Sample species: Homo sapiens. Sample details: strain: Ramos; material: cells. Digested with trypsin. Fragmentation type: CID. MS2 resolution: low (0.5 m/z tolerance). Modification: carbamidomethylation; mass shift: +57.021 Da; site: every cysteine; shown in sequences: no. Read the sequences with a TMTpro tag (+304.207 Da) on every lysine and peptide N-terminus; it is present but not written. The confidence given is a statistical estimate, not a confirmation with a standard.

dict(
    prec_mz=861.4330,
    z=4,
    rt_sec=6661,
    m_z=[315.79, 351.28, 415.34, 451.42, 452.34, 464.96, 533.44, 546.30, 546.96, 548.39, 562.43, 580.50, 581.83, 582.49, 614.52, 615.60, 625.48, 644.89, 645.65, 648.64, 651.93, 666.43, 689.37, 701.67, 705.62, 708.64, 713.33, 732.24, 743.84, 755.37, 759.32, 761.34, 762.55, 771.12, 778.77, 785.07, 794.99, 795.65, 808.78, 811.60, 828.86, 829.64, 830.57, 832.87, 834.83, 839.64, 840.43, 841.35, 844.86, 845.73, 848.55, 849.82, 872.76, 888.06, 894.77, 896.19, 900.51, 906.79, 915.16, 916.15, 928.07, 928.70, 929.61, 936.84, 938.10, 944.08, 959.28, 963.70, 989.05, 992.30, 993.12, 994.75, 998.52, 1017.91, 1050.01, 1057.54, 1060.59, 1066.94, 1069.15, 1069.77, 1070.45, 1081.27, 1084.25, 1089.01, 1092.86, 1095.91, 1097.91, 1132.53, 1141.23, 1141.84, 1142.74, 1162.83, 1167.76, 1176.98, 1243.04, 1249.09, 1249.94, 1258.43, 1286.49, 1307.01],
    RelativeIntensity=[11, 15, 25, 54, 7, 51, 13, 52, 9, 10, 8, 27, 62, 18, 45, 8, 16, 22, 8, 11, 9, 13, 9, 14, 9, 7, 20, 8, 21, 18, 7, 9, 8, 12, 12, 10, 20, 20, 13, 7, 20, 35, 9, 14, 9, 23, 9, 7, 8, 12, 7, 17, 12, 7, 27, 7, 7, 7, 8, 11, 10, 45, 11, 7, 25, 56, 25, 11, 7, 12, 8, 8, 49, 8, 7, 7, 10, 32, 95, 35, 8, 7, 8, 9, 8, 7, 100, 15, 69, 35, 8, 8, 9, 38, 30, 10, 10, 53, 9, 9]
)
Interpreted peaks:
ion	m/z
y17++	1097.91
y16++	1069.15
y18++	1141.23
y1+	451.42
y20++	1258.43
b6+	928.70
y2+	614.52
y19++	1176.98
b5+	829.64
b21++	1243.04
b13++	794.99
b4+	701.67
b2+	533.44
y14++	963.70
b6+ isotope	929.61
y13++	928.07
b5+ isotope	830.57
b22++	1286.49
y2+ isotope	615.60
b8+	1162.83
b18++	1081.27
b14++	888.06
y1+ isotope	452.34
b5-H2O+	811.60
Putative peptide: LDPAQVYASGPNAWDTAVHDASEEYK
How sure: 99%
Molecular formula: C141[13C]14H230N34[15N]4O50 | Calculated monoisotopic mass: 3441.6974 Da | Precursor error: +1.6 ppm | Backbone bonds with an ion: 16 of 25 | Source protein: Transmembrane protein 222 (TMEM222, Q9H0R3) | Position in protein: 108-133 | Species: Homo sapiens | Neutral mass: 3441.703 Da